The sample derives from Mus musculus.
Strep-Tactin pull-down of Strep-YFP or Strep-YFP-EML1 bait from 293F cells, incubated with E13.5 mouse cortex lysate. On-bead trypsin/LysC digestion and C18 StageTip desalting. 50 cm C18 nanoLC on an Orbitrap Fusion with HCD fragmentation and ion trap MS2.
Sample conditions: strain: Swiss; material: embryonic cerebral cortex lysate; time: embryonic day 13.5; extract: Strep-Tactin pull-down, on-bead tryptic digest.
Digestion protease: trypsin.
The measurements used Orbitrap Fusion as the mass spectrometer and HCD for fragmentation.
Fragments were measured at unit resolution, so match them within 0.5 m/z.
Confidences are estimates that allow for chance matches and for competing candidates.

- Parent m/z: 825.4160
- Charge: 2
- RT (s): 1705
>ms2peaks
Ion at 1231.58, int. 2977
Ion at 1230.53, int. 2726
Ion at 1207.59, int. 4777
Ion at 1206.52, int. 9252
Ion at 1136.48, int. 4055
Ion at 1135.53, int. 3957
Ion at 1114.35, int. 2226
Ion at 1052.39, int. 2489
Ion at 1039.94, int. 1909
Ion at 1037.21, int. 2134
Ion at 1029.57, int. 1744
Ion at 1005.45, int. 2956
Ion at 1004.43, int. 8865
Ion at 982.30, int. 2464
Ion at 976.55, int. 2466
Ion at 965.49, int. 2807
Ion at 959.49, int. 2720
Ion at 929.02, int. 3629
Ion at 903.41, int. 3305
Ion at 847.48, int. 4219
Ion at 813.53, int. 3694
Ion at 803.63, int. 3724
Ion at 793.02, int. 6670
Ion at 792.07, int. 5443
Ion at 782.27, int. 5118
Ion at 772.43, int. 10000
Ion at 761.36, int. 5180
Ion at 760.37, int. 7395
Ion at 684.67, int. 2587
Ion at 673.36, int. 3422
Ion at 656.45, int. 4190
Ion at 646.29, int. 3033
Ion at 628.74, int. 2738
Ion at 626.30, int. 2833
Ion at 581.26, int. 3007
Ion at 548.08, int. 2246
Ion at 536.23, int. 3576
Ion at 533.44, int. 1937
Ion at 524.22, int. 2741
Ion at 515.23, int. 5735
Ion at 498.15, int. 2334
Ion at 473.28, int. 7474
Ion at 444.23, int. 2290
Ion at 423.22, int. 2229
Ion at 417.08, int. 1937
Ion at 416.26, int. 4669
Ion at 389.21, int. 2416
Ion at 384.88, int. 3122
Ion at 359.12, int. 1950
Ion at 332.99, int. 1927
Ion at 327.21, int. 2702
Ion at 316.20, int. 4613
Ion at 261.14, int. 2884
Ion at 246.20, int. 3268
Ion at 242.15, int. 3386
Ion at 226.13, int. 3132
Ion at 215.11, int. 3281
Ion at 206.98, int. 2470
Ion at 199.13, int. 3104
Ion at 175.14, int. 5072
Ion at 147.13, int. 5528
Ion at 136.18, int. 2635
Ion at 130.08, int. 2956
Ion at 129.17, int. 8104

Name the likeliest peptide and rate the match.
1. SDLQAMTMPTTPTKK, probability 0.99

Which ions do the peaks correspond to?
y1 = 147.13, y4 = 473.28, y7 = 772.43, y8 = 903.41, y9 = 1004.43, y10 = 1135.53, y11 = 1206.52, b3 = 316.20, b4 = 444.23, b5 = 515.23, b6 = 646.29, y3-NH3 = 359.12, b5-NH3 = 498.15, a2 = 175.14, y9 iso1 = 1005.45, y11 iso1 = 1207.59

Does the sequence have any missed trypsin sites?
The peptide has 1, after K14.

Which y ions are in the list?
y1, y4, y7, y8, y9, y10 and y11.